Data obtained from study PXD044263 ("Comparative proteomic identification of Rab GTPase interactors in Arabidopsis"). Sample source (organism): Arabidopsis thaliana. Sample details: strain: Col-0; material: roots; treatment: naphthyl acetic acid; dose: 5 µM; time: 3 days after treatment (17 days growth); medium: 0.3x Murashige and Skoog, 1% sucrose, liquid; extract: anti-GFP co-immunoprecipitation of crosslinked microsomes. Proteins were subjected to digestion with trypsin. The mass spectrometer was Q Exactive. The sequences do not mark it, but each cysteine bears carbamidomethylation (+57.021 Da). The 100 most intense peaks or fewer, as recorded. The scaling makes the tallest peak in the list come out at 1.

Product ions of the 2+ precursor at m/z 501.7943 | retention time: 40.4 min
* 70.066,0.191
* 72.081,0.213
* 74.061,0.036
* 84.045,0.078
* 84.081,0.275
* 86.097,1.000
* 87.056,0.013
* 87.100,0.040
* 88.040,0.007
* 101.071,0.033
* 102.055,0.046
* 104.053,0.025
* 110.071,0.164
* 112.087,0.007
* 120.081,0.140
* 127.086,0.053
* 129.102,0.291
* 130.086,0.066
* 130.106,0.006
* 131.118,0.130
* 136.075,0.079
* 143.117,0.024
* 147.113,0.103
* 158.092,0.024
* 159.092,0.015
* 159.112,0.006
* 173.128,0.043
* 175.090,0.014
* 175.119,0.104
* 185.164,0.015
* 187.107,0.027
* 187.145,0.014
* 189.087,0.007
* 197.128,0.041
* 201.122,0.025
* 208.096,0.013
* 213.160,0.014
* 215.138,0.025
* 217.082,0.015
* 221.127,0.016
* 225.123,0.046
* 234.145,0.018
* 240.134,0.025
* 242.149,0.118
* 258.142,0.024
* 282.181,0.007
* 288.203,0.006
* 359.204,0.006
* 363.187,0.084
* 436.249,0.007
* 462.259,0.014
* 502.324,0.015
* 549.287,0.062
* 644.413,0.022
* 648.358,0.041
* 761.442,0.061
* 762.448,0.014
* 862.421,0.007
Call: LQLVSVSEK [99%]
Mods: none
Elemental formula: C44H79N11O15
Monoisotopic mass: 1001.5757 Da
Bond coverage: 6 of 8
Residues whose order the peaks leave open: L1-Q2, S7-E8
Peak assignments: 147.11 -> y1, 363.19 -> y3, 462.26 -> y4, 549.29 -> y5, 648.36 -> y6, 761.44 -> y7, 242.15 -> b2, 129.10 -> y1-H2O, 130.09 -> y1-NH3, 258.14 -> y2-H2O, 436.25 -> y8-H2O²⁺, 225.12 -> b2-NH3, 159.11 -> internal VS-CO, 185.16 -> internal LV-CO, 187.11 -> internal VS, 189.09 -> internal SE-CO, 213.16 -> internal LV, 217.08 -> internal SE, 72.08 -> immonium V, 84.05 -> immonium E-H2O, 84.08 -> immonium K-NH3, 86.10 -> immonium L/I, 101.07 -> immonium Q, 102.06 -> immonium E, 87.10 -> immonium L/I 13C, 130.11 -> y1-H2O 13C, 762.45 -> y7 13C